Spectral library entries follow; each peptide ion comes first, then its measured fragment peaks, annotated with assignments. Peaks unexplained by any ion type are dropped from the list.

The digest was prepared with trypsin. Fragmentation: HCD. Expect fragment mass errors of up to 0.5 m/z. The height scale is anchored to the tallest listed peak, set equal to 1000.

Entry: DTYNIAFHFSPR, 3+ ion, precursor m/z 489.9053
136.0: 1000 (Imm-Y)
175.2: 244 (y(1))
189.1: 363 (a(2))
217.0: 120 (b(2))
255.1: 142 (y(2)-NH3)
272.1: 139 (y(2))
322.1: 377 (y(5) 2+)
359.1: 186 (y(3))
431.3: 246 (y(7) 2+)
506.3: 643 (y(4))
643.3: 399 (y(5))
644.4: 170 (y(5) iso1)
790.4: 397 (y(6))
791.4: 125 (y(6) iso1)
861.4: 544 (y(7))
862.4: 263 (y(7) iso1)
974.5: 125 (y(8))
Estimated confidence: 99%